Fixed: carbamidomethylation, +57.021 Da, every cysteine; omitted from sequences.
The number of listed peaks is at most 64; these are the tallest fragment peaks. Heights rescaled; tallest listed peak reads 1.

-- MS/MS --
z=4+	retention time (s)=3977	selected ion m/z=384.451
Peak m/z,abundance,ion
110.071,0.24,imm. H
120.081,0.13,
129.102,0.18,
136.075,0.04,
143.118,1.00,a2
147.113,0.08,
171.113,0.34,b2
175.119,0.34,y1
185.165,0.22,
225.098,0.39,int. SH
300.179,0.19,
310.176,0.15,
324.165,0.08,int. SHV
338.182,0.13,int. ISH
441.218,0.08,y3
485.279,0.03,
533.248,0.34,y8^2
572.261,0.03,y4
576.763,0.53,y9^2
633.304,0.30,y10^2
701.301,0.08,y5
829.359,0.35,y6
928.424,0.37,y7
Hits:
  VAVISHVQEMHER [99%]
Molecular formula: C65H107N21O20S; Matched intensity: 82%; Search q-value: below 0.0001; Protein: Nuclease SbcCD subunit C (sbcC, Q88LB1); Protein positions: 1181-1193; Organism: Pseudomonas putida; Measured neutral mass: 1533.775 Da

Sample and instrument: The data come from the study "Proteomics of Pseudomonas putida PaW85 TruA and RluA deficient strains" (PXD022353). Derived from Pseudomonas putida KT2440. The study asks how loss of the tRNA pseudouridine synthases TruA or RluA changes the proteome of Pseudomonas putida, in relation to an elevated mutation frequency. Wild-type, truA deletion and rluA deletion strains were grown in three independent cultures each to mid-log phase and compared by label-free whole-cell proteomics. Conditions of this sample: strain: PaW85 (KT2440 isogenic); material: whole cells; genotype: rluA deletion; medium: M9 glucose + casamino acids; time: mid-log phase. The peptides result from digestion with trypsin. What were the spectra measured on? LTQ Orbitrap XL.